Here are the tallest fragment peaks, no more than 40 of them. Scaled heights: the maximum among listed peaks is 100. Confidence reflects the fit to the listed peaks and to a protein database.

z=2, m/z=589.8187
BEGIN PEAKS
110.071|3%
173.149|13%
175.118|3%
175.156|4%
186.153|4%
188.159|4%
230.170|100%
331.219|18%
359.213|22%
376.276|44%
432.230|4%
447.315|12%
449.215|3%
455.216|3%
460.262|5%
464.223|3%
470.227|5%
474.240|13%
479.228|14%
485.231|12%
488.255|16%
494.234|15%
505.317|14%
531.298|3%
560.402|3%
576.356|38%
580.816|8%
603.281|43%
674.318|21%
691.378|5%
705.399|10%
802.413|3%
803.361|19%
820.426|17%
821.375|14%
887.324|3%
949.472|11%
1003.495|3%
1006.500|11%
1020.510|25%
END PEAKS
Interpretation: ISC[Carbamidomethyl]LEAEK[TMT6plex]
Probability: 65%
Runners-up: none in contention
Ions assigned:
intact tag	230.170
y(1)	376.276
b(4)	474.240
y(2)	505.317
y(3)	576.356
precursor-H2O^2	580.816
b(5)	603.281
b(6)	674.318
y(4)	705.399
b(7)	803.361

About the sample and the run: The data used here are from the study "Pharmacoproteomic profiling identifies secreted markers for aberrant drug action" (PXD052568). The sample was sourced from Homo sapiens. Recorded for this sample: strain: HepaRG. Protease: trypsin.